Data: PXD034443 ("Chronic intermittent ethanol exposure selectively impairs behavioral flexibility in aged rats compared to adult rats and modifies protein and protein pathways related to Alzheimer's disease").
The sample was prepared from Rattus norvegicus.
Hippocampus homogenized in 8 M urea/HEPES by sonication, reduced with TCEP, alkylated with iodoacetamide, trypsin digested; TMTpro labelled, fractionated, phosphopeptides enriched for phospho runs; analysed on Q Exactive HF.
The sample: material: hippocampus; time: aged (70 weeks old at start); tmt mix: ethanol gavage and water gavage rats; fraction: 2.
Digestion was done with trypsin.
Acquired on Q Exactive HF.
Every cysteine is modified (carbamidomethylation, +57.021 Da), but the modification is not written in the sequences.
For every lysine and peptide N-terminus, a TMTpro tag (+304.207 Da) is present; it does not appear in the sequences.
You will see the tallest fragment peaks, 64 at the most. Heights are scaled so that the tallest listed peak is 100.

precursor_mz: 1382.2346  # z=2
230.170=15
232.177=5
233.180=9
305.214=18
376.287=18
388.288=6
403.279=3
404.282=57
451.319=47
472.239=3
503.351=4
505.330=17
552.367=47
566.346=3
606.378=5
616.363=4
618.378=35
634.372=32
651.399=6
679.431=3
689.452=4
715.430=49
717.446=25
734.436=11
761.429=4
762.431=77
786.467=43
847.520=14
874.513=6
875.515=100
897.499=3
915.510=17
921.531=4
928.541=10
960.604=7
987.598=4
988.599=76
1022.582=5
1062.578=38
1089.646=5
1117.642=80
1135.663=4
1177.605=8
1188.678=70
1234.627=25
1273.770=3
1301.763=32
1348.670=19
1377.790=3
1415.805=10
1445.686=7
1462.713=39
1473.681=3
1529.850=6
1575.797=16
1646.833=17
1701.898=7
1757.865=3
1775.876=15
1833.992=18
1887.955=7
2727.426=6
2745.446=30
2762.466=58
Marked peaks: 305.214: cleaved tag, 376.287: a1, 404.282: b1, 451.319: y1, 472.239: int TEQL, 505.330: b2, 552.367: y2, 606.378: a3, 616.363: b3-H2O, 634.372: b3, 715.430: y3, 734.436: a4, 762.431: b4, 786.467: y4, 847.520: a5, 875.515: b5, 897.499: y5-H2O, 915.510: y5, 960.604: a6, 988.599: b6, 1062.578: y6, 1089.646: a7, 1117.642: b7, 1177.605: y7, 1188.678: b8, 1234.627: y8, 1273.770: a9, 1301.763: b9, 1348.670: y9, 1415.805: b10, 1445.686: y10-NH3, 1462.713: y10, 1529.850: b11, 1575.797: y11, 1646.833: y12, 1701.898: b13, 1757.865: y13-H2O, 1775.876: y13
Peptide call: VTEQLIEAINNGDFEAYTK
How sure: high, 99%
Modified residues: only the fixed ones | Calculated monoisotopic mass: 2762.4624 Da | Matched intensity: 79% | From protein: Calcium/calmodulin-dependent protein kinase type II subunit delta (Camk2d, P15791)